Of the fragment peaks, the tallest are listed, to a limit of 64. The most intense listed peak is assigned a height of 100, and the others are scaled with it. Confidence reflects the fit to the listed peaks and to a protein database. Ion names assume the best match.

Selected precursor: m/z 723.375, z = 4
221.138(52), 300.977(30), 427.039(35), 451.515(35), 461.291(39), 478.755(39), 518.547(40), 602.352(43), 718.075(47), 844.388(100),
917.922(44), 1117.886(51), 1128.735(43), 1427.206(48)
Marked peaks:
ion	m/z
y5	602.352
b14(2+)	844.388
b15(2+) +F	917.922
Peptide: DRNLQVFMTTHSQEFVEILDQVIK 0.60
Precursor neutral mass: 2889.471 Da

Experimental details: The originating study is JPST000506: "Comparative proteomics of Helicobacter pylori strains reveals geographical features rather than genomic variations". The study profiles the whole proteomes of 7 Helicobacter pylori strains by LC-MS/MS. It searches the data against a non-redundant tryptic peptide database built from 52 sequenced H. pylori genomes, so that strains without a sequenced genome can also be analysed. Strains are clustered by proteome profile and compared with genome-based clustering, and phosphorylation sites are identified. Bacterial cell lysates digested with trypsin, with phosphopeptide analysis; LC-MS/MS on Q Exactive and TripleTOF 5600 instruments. Sample details: organism: Helicobacter pylori. Cleavage enzyme: trypsin.